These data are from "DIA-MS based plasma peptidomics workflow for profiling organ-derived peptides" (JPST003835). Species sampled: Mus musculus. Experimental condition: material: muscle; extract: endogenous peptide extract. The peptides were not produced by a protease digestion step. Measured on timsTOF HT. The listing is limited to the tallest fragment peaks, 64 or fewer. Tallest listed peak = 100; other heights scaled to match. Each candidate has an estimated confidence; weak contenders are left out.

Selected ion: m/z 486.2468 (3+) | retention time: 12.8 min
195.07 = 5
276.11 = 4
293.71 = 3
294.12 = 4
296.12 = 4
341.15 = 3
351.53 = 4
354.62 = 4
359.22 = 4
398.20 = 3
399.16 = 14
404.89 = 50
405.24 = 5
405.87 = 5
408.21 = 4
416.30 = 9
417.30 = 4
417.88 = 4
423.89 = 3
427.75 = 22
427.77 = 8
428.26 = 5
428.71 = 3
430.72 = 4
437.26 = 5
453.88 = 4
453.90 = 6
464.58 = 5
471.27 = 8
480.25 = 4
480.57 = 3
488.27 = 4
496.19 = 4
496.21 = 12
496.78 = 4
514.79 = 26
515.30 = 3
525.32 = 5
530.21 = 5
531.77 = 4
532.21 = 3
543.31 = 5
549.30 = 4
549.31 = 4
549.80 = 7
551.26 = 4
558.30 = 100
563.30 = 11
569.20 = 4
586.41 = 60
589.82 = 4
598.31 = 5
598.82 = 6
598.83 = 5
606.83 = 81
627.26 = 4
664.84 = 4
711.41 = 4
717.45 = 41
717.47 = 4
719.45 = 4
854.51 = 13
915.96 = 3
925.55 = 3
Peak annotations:
416.30,y3
586.41,y5
293.71,y5^2
717.45,y6
854.51,y7
427.75,y7^2
471.27,y8^2
514.79,y9^2
558.30,y10^2
606.83,y11^2
404.89,y11^3
549.30,y10-18^2
549.80,y10-17^2
598.31,y11-17^2
480.57,prec-17^3
399.16,int. SSSH
496.21,int. PSSSH
Sequences that fit:
1) EDPSSSHMGIKIR, 0.99
Formula: C60H101N19O21S | Backbone bonds with an ion: 8 of 12 | Order taken from the database: E1-D2, G9-I10, K11-R13